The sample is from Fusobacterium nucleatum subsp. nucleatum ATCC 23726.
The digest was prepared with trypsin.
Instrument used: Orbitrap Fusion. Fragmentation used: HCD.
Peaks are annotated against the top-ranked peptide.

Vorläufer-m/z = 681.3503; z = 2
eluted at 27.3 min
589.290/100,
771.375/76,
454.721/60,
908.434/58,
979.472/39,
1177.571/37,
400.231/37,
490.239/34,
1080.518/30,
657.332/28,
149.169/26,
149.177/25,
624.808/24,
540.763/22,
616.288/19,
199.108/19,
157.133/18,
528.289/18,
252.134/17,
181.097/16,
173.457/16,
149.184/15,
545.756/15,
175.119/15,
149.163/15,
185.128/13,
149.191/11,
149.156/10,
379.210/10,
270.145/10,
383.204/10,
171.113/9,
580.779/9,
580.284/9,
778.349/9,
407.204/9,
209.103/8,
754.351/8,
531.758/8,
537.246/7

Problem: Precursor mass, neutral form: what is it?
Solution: 1360.686 Da; that is (m/z − 1.00728) times 2.

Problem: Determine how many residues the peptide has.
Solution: Its length is 12 residues.

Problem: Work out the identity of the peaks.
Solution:
175.119	y1 +R
400.231	y3 +PQ
528.289	y4 +Q
657.332	y5 +E
771.375	y6 +N
908.434	y7 +H
454.721	y7^2+
979.472	y8 +A
490.239	y8^2+
1080.518	y9 +T
540.763	y9^2+
1177.571	y10 +P
589.290	y10^2+
624.808	y11^2+ +A
185.128	b2 +IA
383.204	y3-NH3
754.351	y6-NH3
531.758	y9-H2O^2+
580.284	y10-H2O^2+
580.779	y10-NH3^2+
157.133	a2
171.113	internal PT-CO
181.097	internal PT-H2O
199.108	internal PT
209.103	internal AH
252.134	internal APT-H2O
270.145	internal APT
407.204	internal PTAH

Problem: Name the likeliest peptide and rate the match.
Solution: IAPTAHNEQPQR
Assignment confidence: 99%

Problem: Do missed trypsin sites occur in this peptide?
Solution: No, none.